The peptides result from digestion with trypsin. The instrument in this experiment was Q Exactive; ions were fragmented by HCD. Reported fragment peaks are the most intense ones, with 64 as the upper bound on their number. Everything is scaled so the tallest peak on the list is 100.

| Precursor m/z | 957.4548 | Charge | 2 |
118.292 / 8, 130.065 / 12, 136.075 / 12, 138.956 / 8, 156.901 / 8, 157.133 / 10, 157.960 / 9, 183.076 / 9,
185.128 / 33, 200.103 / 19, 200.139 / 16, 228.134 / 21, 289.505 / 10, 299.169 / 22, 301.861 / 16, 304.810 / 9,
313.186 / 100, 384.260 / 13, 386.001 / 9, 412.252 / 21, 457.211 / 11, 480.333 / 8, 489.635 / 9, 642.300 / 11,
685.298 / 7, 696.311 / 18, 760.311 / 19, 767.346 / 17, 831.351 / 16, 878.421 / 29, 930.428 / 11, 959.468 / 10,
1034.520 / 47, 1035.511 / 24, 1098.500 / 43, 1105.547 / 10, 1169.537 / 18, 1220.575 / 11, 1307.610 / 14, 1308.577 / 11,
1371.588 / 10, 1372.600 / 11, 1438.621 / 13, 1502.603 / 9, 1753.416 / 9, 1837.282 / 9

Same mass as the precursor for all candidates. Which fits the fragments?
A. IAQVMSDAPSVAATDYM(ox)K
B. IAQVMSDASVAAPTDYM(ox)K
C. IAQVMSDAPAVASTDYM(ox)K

C - IAQVMSDAPAVASTDYM(ox)K.

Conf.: confident
Explained peaks: 313.186 [b3]; 1098.500 [y10]; 185.128 [b2]; 299.169 [int. AQV]; 412.252 [b4]; 760.311 [y6]; 1169.537 [y11]; 696.311 [y6-CH4SO]; 831.351 [y7]; 1307.610 [y13-CH4SO]; 384.260 [a4]; 136.075 [imm Y]; 1372.600 [y13 isotope]; 930.428 [y8]; 457.211 [y3]; 1220.575 [y12-CH4SO]; 1371.588 [y13]; 157.133 [a2]; 1105.547 [y11-CH4SO]